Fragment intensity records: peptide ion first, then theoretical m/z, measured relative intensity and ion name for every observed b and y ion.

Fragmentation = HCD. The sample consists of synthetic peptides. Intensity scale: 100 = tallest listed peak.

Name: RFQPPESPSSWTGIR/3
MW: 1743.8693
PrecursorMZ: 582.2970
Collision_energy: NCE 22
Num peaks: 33
175.119 3 y1
216.621 1 b3^2
265.148 10 b4^2
288.203 1 y2
304.177 1 b2
313.674 5 b5^2
316.679 3 y5^2
345.224 13 y3
360.195 3 y6^2
378.195 9 b6^2
421.711 15 b7^2
432.235 58 b3
446.272 23 y4
452.238 100 y8^2
470.238 2 b8^2
495.754 33 y9^2
513.754 5 b9^2
529.288 4 b4
557.270 4 b10^2
632.352 17 y5
650.309 3 b11^2
657.328 30 y12^2
700.833 6 b12^2
719.383 18 y6
755.383 36 b6
806.416 17 y7
842.416 55 b7
903.468 31 y8
990.500 8 y9
1026.500 3 b9
1113.532 4 b10
1119.543 1 y10
1216.596 1 y11

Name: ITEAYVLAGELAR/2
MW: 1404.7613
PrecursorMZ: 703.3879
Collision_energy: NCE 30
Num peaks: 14
215.139 20 b2
246.156 7 y2
344.182 21 b3
415.219 3 b4
545.304 10 y5
616.341 100 y6
677.350 9 b6
729.425 14 y7
790.435 4 b7
828.494 9 y8
991.557 7 y9
1062.594 32 y10
1191.637 25 y11
1292.684 8 y12

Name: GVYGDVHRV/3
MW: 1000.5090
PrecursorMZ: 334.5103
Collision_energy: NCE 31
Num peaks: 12
118.086 5 y1
157.097 16 b2
206.127 23 y3^2
255.661 20 y4^2
274.187 28 y2
313.174 13 y5^2
341.685 23 y6^2
411.246 98 y3
423.217 7 y7^2
510.315 64 y4
625.342 34 y5
682.363 100 y6

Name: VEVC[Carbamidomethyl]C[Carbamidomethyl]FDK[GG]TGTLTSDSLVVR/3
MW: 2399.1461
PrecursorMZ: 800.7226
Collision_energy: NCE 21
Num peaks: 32
175.119 5 y1
229.118 40 b2
274.187 6 y2
328.187 16 b3
373.256 6 y3
438.743 5 y8^2
486.340 5 y4
488.217 8 b4
495.285 3 y9^2
573.372 7 y5
627.268 6 b9^2
648.248 7 b5
688.399 16 y6
706.303 17 b11^2
745.912 9 y13^2
762.845 17 b12^2
775.431 59 y7
803.426 7 y14^2
813.369 26 b13^2
876.479 100 y8
876.960 9 y15^2
910.343 9 b7
956.975 24 y16^2
989.563 26 y9
1036.991 44 y17^2
1086.525 50 y18^2
1090.610 9 y10
1147.632 18 y11
1151.046 4 y19^2
1152.481 6 b8
1248.679 4 y12
1310.550 4 b10

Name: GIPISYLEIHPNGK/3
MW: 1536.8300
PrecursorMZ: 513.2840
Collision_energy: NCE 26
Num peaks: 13
171.113 12 b2
333.190 8 y6^2
415.230 24 y4
454.253 8 y8^2
535.785 8 y9^2
552.289 8 y5
579.301 92 y10^2
635.843 24 y11^2
665.373 8 y6
684.370 100 y12^2
794.416 8 y7
907.500 8 y8
1157.595 12 y10

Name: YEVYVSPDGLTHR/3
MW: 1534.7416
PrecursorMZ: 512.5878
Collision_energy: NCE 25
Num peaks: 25
175.119 4 y1
207.116 2 y3^2
263.658 1 y4^2
292.169 6 y5^2
293.113 100 b2
312.178 5 y2
349.683 1 y6^2
392.182 25 b3
398.209 57 y7^2
413.226 12 y3
441.725 66 y8^2
491.259 37 y9^2
526.310 2 y4
555.245 7 b4
572.791 57 y10^2
583.331 18 y5
622.325 82 y11^2
654.313 4 b5
686.846 15 y12^2
698.358 11 y6
741.345 2 b6
795.411 54 y7
882.443 50 y8
981.511 22 y9
1144.575 2 y10

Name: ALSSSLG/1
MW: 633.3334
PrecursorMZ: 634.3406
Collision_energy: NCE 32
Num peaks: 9
185.128 100 b2
189.123 47 y2
272.160 77 b3
276.155 24 y3
359.193 15 b4
363.187 12 y4
446.225 40 b5
450.219 13 y5
559.309 10 b6